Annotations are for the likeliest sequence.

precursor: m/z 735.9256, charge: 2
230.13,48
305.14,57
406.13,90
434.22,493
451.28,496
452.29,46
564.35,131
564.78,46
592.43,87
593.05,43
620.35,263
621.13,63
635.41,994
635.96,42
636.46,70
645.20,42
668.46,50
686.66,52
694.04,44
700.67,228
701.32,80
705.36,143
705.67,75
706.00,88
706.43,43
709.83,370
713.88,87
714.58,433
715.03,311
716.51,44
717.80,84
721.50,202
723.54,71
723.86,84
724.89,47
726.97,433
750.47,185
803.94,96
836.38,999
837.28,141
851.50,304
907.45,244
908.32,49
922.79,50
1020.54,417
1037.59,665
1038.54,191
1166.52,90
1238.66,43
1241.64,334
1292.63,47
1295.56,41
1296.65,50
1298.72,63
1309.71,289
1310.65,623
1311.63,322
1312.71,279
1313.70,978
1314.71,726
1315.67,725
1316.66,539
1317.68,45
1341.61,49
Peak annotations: 451.28 y1 +K(+304.21), 564.35 y2 +L, 635.41 y3 +A, 750.47 y4 +D, 851.50 y5 +T, 1037.59 y6 +W, 434.22 b1 +(+304.21)-E, 620.35 b2 +W, 721.50 b3 +T, 836.38 b4 +D, 907.45 b5 +A, 1020.54 b6 +L, 406.13 a1, 592.43 a2, 726.97 precursor-H2O^2, 452.29 y1 iso1, 837.28 b4 iso1, 908.32 b5 iso1, 1038.54 y6 iso1
Possible peptides: {"(+304.21)-EWTDALK(+304.21)": "99%"}
Elemental formula: C55[13C]14H109N11[15N]4O19 | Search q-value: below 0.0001 | Observed mass: 1469.837 Da | Order not fixed by the main ion series: none

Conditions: Species sampled: Streptomyces formicae. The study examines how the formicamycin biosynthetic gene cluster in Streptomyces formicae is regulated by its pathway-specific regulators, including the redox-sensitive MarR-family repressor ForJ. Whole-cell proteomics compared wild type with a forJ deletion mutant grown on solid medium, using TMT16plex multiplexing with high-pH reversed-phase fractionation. Sample conditions: material: whole-cell biomass; medium: SFM agar; time: 5 days growth. Digested with trypsin. These are CID spectra acquired on Orbitrap Eclipse. Low-resolution MS/MS; allow 0.5 m/z on fragment masses.